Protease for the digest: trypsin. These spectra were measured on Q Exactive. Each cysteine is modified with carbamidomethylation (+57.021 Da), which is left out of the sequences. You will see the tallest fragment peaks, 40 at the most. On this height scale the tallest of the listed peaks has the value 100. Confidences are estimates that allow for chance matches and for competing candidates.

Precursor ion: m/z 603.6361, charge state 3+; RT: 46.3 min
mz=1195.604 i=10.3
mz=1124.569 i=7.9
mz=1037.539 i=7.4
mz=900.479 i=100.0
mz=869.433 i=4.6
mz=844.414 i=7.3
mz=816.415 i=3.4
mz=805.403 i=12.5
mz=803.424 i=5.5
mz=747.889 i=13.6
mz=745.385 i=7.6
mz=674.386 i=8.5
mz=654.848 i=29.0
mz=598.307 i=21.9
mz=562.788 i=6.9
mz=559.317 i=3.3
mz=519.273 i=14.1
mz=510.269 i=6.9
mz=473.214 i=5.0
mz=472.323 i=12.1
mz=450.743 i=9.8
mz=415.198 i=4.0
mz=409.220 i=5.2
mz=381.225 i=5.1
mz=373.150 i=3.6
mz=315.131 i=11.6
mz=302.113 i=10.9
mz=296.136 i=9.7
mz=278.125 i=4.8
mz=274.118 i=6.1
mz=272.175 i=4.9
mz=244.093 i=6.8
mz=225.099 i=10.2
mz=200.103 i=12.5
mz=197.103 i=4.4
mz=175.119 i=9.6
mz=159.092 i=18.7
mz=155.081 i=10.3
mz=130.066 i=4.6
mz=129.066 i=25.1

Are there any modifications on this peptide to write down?
No modifications to list.

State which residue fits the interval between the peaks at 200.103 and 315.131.
Gap: 115.028 | Match: aspartate (D) | Residue mass: 115.027

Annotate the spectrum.
175.119  y1
472.323  y4
674.386  y6
803.424  y7
900.479  y8
450.743  y8^2
1037.539  y9
519.273  y9^2
1124.569  y10
562.788  y10^2
1195.604  y11
598.307  y11^2
654.848  y12^2
747.889  y13^2
805.403  y14^2
869.433  y16^2
129.066  b2
200.103  b3
315.131  b4
510.269  y9-H2O^2
197.103  int(SH-CO)
225.099  int(SH)
244.093  int(GAD)
274.118  int(DW-CO)
278.125  int(ASH-H2O)
296.136  int(ASH)
302.113  int(DW)
373.150  int(ADW)
409.220  int(LASH)
415.198  int(DWL)
159.092  imm. W

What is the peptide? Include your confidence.
AGADWLASHPESDLIAR
Estimated confidence: very strong
Also possible: n/a

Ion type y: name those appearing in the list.
y1, y4, y6, y7, y8, y9, y10, y11, y12, y13, y14 and y16.

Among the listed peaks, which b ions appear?
b2, b3 and b4.